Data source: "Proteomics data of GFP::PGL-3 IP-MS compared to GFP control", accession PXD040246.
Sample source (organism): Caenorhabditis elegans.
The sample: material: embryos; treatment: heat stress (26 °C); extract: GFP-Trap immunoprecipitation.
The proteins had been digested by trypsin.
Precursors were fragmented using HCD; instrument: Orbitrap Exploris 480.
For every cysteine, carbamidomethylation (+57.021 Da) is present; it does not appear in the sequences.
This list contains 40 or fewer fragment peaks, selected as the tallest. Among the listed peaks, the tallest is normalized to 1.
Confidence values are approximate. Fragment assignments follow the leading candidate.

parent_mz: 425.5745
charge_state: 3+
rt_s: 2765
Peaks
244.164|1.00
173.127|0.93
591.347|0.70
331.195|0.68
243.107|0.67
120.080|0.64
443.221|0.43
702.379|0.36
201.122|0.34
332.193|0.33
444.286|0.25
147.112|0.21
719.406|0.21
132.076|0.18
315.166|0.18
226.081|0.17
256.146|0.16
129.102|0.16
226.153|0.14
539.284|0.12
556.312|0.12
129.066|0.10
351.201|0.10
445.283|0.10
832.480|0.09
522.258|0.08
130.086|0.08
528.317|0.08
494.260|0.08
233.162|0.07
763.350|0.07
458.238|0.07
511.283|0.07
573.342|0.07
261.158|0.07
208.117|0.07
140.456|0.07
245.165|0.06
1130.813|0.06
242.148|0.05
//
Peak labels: 147.112 y1 +K; 244.164 y2 +P; 331.195 y3 +S; 444.286 y4 +L; 591.347 y5 +F; 719.406 y6 +Q; 832.480 y7 +L; 201.122 b2 +SL; 315.166 b3 +N; 443.221 b4 +Q; 556.312 b5 +L; 129.102 y1-H2O; 130.086 y1-NH3; 226.153 y2-H2O; 573.342 y5-H2O; 702.379 y6-NH3; 351.201 y6-H2O++; 539.284 b5-NH3; 173.127 a2; 233.162 internal FL-CO; 242.148 internal QL; 243.107 internal NQ; 261.158 internal FL; 120.080 F immonium
Leading candidate: SLNQLQFLSPK (high)
PTMs: none
Precursor mass error: -1.1 ppm
Cleavages seen: 9 of 10
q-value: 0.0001
From protein: Guanyl-specific ribonuclease pgl-3 (pgl-3, G5EBV6)
Protein's organism: Caenorhabditis elegans
Observed mass: 1273.702 Da